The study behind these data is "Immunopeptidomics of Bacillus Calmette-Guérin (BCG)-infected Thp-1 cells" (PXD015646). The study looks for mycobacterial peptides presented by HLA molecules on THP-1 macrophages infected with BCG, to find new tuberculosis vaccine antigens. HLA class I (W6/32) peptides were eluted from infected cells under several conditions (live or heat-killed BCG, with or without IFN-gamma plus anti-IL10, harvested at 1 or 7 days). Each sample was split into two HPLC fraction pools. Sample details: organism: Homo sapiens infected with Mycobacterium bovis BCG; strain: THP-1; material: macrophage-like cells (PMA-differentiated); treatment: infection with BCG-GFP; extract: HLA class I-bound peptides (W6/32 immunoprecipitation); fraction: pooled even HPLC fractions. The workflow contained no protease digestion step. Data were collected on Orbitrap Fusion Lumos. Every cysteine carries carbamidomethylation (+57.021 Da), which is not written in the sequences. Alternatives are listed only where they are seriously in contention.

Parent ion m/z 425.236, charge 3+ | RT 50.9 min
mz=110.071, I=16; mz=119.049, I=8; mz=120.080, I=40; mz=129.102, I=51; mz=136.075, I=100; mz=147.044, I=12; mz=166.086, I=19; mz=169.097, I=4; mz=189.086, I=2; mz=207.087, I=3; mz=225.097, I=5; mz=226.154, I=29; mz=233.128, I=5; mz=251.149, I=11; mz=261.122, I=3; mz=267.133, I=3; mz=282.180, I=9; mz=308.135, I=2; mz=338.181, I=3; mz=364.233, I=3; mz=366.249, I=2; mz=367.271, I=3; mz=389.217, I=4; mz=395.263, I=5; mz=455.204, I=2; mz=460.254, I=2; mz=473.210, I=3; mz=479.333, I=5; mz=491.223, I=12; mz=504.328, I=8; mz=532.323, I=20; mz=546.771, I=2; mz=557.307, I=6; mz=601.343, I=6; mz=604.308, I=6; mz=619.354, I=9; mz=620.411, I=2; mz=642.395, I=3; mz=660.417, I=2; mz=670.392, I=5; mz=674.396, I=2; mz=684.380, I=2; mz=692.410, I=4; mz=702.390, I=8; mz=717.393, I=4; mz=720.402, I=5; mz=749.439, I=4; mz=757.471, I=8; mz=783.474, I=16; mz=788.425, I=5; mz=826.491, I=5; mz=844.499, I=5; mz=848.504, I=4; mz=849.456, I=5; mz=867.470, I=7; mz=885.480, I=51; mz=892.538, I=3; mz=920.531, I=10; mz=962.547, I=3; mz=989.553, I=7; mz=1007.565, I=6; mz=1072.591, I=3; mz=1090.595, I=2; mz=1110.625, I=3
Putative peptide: YPKPALLHSTF (high)
Modified residues: none | Molecular formula: C62H92N14O15 | Theoretical neutral mass: 1272.6867 Da | Share of listed intensity explained: 73% | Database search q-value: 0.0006 | Precursor neutral mass: 1272.686 Da
Ion assignments:
Y immonium: 136.075
y8: 885.480
F immonium: 120.080
int PK: 226.154
int PALLH: 532.323
y1: 166.086
b7: 783.474
H immonium: 110.071
y4: 491.223
int LH: 251.149
b8: 920.531
int PALLHS: 619.354
int PAL: 282.180
y8-H2O: 867.470
b9-H2O: 989.553
b9: 1007.565
b5: 557.307
y5: 604.308
int HS: 225.097
int PALL: 395.263
b6: 670.392
a2: 233.128
y7: 788.425
b3: 389.217
int PA: 169.097
y6: 717.393
a8: 892.538
y10: 1110.625
int LLH: 364.233
y4-H2O: 473.210
b2: 261.122
y2: 267.133
a6: 642.395
int LHS: 338.181
int HS-H2O: 207.087
b10-H2O: 1090.595
int PKPALL: 620.411
int ST: 189.086